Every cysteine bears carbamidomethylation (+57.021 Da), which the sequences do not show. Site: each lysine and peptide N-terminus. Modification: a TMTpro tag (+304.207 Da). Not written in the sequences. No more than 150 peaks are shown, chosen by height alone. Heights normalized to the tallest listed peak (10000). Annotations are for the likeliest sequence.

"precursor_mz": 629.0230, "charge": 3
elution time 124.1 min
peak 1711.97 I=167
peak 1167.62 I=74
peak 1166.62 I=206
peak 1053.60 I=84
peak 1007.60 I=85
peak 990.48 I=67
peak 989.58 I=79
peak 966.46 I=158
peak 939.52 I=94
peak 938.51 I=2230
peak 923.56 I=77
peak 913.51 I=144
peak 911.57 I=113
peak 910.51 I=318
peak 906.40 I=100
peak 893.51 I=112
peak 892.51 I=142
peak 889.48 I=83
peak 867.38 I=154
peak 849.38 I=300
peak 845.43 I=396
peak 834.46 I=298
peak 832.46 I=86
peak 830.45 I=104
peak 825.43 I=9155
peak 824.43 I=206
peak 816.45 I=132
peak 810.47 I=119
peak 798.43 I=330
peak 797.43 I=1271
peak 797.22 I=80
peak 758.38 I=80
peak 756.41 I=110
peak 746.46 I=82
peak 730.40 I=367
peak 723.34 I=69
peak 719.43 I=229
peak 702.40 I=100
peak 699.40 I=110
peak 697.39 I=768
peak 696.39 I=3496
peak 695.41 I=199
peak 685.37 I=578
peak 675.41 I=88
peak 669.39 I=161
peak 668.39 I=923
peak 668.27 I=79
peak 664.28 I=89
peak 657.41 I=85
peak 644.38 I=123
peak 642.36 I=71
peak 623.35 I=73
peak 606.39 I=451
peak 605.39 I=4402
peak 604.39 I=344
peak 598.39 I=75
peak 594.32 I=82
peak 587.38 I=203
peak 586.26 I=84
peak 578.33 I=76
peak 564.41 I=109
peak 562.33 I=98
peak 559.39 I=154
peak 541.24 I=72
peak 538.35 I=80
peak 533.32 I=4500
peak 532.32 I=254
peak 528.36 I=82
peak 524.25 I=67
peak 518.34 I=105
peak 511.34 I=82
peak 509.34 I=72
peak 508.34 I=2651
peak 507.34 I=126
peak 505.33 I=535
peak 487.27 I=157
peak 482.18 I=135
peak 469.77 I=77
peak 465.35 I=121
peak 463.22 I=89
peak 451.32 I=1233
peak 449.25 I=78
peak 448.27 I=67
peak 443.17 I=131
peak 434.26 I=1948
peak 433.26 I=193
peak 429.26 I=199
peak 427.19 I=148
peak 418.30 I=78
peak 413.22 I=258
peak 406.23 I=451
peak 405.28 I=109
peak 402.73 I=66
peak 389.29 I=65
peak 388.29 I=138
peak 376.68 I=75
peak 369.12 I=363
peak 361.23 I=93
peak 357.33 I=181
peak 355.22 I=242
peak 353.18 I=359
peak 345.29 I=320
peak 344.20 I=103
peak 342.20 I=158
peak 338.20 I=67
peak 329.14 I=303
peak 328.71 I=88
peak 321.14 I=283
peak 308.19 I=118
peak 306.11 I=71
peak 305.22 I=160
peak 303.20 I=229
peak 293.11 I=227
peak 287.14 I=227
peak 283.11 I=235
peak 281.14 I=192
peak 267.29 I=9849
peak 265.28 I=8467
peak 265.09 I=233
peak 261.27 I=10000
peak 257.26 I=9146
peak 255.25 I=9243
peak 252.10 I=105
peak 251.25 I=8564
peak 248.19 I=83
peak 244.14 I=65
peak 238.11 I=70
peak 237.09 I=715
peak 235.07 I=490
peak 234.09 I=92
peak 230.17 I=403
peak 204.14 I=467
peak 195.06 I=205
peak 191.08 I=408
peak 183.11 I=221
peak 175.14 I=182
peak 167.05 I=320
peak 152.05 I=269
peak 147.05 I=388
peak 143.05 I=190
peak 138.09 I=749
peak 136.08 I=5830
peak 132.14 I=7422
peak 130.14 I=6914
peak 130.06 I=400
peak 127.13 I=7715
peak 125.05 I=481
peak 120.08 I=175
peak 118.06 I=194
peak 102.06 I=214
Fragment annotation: 451.32 (y1) | 508.34 (y2) | 605.39 (y3) | 303.20 (y3²⁺) | 719.43 (y4) | 834.46 (y5) | 434.26 (b1) | 533.32 (b2) | 696.39 (b3) | 825.43 (b4) | 938.51 (b5) | 1166.62 (b7) | 587.38 (y3-H2O) | 816.45 (y5-H2O) | 505.33 (a2) | 668.39 (a3) | 797.43 (a4) | 910.51 (a5) | 623.35 (precursor-NH3³⁺) | 342.20 (internal LLD) | 102.06 (immonium E) | 136.08 (immonium Y) | 127.13 (reporter ion) | 130.14 (reporter ion) | 132.14 (reporter ion) | 509.34 (y2 13C) | 606.39 (y3 13C) | 669.39 (a3 13C) | 697.39 (b3 13C) | 798.43 (a4 13C) | 939.52 (b5 13C) | 1167.62 (b7 13C)
Best match: EVYELLDNPGK 99%
Mods: only the fixed ones
Molecular formula: C73[13C]14H139N15[15N]4O26
Calculated monoisotopic mass: 1884.0490 Da
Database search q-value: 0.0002
Order not shown by the fragments: none

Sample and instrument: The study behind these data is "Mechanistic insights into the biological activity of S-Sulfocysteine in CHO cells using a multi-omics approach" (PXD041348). The sample was sourced from Cricetulus griseus. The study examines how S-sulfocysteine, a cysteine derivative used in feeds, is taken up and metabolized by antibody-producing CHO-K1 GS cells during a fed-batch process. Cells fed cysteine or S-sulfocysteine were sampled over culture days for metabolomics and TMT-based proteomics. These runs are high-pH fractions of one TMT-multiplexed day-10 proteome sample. The sample: run type: fraction series; strain: CHO-K1 GS; material: cells; extract: tryptic peptides, high pH reversed-phase fraction; fraction: fraction 2. Digestion: trypsin. The instrument in this experiment was timsTOF Pro.